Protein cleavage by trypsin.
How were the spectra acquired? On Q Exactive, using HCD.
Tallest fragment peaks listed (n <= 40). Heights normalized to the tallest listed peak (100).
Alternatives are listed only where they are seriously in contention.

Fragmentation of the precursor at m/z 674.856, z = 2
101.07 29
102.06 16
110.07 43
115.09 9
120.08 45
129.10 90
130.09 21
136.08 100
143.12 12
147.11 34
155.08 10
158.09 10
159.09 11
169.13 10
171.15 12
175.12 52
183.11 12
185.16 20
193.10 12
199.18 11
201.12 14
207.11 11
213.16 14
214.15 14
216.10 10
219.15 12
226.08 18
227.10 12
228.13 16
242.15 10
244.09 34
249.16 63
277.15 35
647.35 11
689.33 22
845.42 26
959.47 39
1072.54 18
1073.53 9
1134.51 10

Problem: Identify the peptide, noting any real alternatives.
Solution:
1) YLINGVNANNTR	99%

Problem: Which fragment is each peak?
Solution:
- 136.08: immonium Y
- 158.09: y1-NH3+
- 175.12: y1+
- 249.16: a2+
- 277.15: b2+
- 689.33: y6+
- 845.42: y8+
- 959.47: y9+
- 1072.54: y10+
- 1073.53: b10+

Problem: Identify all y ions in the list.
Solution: y1, y6, y8, y9 and y10.

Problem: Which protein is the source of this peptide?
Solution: Structural maintenance of chromosomes protein 2 (SMC2, O95347), residues 115 to 126.

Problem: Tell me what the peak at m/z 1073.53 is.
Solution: m/z 1073.53 is identified as b10+, representing the first 10 residues (YLINGVNANN), charge 1+.